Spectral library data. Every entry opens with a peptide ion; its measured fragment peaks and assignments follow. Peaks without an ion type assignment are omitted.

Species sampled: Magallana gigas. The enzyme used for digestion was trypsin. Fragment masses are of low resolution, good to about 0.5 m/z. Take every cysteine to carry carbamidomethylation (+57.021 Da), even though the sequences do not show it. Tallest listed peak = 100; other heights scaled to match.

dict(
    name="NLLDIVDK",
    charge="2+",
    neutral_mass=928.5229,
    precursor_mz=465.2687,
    mz=[200.14, 228.16, 341.29, 408.39, 456.52, 589.34, 590.34, 702.40, 703.40],
    intensity=[24, 20, 11, 4, 27, 29, 5, 100, 12],
    ann=["a2", "b2", "b3", "y7++", "precursor-H2O++", "y5", "y5 M+1", "y6", "y6 M+1"]
)
Probability: 85%
Alternatives: INLDDVIK (confidence 10%)

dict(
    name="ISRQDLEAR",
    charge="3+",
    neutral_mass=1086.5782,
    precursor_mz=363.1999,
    mz=[246.23, 300.83, 375.27, 376.31, 444.43, 478.91, 487.93, 600.35],
    intensity=[10, 10, 24, 3, 16, 9, 100, 9],
    ann=["y2", "b5++", "y3", "y3 M+1", "y7++", "y8-H2O++", "y8++", "b5"]
)
Probability: 99%

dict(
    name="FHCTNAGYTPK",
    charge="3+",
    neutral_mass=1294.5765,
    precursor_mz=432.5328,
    mz=[318.87, 330.91, 345.34, 366.35, 394.81, 426.29, 508.32, 509.36, 565.33, 566.38, 636.41, 637.36, 660.29],
    intensity=[21, 37, 39, 51, 18, 65, 48, 15, 100, 25, 30, 9, 12],
    ann=["y6++", "b5++", "y3", "b6++", "b7++", "y8++", "y4", "y4 M+1", "y5", "y5 M+1", "y6", "y6 M+1", "b5"]
)
Probability: 99%

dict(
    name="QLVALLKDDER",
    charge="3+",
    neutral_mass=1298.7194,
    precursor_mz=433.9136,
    mz=[304.23, 324.24, 331.85, 388.36, 395.27, 428.03, 444.89, 480.39, 489.94, 498.89, 529.90, 534.14, 535.25],
    intensity=[19, 4, 4, 13, 4, 100, 9, 19, 46, 7, 12, 4, 2],
    ann=["y2", "b3-NH3", "y5++", "y6++", "b4-NH3", "precursor-H2O+++", "y7++", "y8++", "b9-H2O++", "b9++", "y9++", "y4", "y4 M+1"]
)
Probability: 99%

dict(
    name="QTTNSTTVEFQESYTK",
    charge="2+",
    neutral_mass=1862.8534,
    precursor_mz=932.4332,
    mz=[498.24, 515.17, 627.28, 755.29, 815.33, 902.30, 903.36, 923.60, 1031.43, 1032.40, 1130.43, 1131.46, 1231.53, 1232.52, 1332.57, 1333.68, 1419.67, 1634.69, 1635.77],
    intensity=[6, 4, 8, 11, 7, 24, 11, 100, 52, 22, 18, 8, 17, 10, 8, 5, 5, 4, 4],
    ann=["y4", "b5-NH3", "y5", "y6", "b8-H2O", "y7", "y7 M+1", "precursor-H2O++", "y8", "y8 M+1", "y9", "y9 M+1", "y10", "y10 M+1", "y11", "y11 M+1", "y12", "y14", "y14 M+1"]
)
Probability: 99%